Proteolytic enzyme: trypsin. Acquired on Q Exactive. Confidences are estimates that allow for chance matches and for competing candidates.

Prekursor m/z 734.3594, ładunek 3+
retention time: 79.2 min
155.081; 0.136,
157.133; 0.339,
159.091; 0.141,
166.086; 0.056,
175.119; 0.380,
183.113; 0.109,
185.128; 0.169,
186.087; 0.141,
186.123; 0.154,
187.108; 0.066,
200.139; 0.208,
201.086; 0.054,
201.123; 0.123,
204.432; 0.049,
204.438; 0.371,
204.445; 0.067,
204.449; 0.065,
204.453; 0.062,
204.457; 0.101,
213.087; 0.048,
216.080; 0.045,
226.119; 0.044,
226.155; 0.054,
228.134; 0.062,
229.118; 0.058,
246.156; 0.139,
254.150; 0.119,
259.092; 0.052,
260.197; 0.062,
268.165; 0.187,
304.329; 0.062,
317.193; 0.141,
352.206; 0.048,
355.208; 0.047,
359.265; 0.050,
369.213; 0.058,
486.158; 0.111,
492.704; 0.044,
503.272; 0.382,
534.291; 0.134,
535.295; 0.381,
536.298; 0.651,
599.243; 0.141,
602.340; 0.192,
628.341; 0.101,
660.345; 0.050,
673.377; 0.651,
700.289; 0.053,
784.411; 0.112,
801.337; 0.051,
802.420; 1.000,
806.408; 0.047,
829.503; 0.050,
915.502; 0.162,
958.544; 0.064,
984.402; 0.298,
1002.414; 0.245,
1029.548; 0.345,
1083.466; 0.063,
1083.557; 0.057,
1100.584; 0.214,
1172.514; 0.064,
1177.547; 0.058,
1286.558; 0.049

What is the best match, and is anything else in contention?
C(cam)MGHLTTGGSVANIEAVWAAR [99%]

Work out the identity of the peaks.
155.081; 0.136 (?),
157.133; 0.339 (?),
159.091; 0.141 (immonium W),
166.086; 0.056 (?),
175.119; 0.380 (y1),
183.113; 0.109 (?),
185.128; 0.169 (?),
186.087; 0.141 (internal AN),
186.123; 0.154 (?),
187.108; 0.066 (internal SV),
200.139; 0.208 (internal NI-28),
201.086; 0.054 (internal EA),
201.123; 0.123 (?),
204.432; 0.049 (?),
204.438; 0.371 (?),
204.445; 0.067 (?),
204.449; 0.065 (?),
204.453; 0.062 (?),
204.457; 0.101 (?),
213.087; 0.048 (?),
216.080; 0.045 (?),
226.119; 0.044 (?),
226.155; 0.054 (?),
228.134; 0.062 (internal NI),
229.118; 0.058 (?),
246.156; 0.139 (y2),
254.150; 0.119 (?),
259.092; 0.052 (?),
260.197; 0.062 (?),
268.165; 0.187 (?),
304.329; 0.062 (?),
317.193; 0.141 (y3),
352.206; 0.048 (?),
355.208; 0.047 (?),
359.265; 0.050 (?),
369.213; 0.058 (?),
486.158; 0.111 (b4),
492.704; 0.044 (b10-18^2),
503.272; 0.382 (y4),
534.291; 0.134 (?),
535.295; 0.381 (?),
536.298; 0.651 (?),
599.243; 0.141 (b5),
602.340; 0.192 (y5),
628.341; 0.101 (?),
660.345; 0.050 (?),
673.377; 0.651 (y6),
700.289; 0.053 (b6),
784.411; 0.112 (y7-18),
801.337; 0.051 (b7),
802.420; 1.000 (y7),
806.408; 0.047 (?),
829.503; 0.050 (?),
915.502; 0.162 (y8),
958.544; 0.064 (?),
984.402; 0.298 (b10-18),
1002.414; 0.245 (b10),
1029.548; 0.345 (y9),
1083.466; 0.063 (b11-18),
1083.557; 0.057 (y10-17),
1100.584; 0.214 (y10),
1172.514; 0.064 (b12),
1177.547; 0.058 (?),
1286.558; 0.049 (b13)

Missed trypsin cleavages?
None were missed.